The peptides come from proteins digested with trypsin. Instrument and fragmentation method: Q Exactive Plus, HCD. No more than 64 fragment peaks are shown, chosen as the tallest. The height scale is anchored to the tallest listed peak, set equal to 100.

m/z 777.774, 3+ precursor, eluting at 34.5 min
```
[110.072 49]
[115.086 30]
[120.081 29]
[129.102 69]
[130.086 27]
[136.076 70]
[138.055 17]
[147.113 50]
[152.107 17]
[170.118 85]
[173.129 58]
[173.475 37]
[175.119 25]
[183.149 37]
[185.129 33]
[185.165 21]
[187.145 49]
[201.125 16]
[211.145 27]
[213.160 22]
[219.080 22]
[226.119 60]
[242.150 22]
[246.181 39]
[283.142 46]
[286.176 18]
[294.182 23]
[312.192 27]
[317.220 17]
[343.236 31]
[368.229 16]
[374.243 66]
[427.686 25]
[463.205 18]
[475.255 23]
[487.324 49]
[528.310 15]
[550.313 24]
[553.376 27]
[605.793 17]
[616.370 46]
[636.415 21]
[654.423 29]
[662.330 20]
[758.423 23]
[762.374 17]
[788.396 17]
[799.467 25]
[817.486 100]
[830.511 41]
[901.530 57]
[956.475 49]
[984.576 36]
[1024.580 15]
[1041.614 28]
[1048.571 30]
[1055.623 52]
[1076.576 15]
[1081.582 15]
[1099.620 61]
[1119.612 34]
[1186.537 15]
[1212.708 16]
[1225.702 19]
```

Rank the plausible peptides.
1. KLTPITYPQGLAM[+15.9949]AK[+86.0368]EIGAVK 90%

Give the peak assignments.
817.49 b7 | 136.08 immonium Y | 129.10 y1-H2O | 374.24 y4 | 1099.62 b10 | 226.12 int PQ | 901.53 y8 | 147.11 y1 | 487.32 y5 | 283.14 int PQG | 616.37 y6 | 830.51 y7 | 246.18 y2 | 183.15 int PI-CO | 984.58 y9-CH4SO | 1119.61 y10 | 185.13 int LA | 343.24 b3 | 1048.57 y9 | 654.42 b6 | 211.15 int PI | 312.19 int LTP | 130.09 y1-NH3 | 553.38 b5 | 799.47 b7-H2O | 550.31 b10++ | 294.18 int LTP-H2O | 475.26 int PITY | 219.08 int AM[+15.9949] | 242.15 int GLA | 636.42 b6-H2O | 286.18 int AK[+86.0368] | 317.22 y3 | 1212.71 b11 | 1024.58 b9-H2O | 528.31 int AK[+86.0368]EI

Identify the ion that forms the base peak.
For m/z 817.486, the assignment is b7: the first 7 residues (KLTPITY), charge 1+.

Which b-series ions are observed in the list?
b3, b5, b6, b7, b10 and b11.

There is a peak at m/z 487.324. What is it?
The signal at m/z 487.324 is annotated y5: the last 5 residues (IGAVK), charge 1+.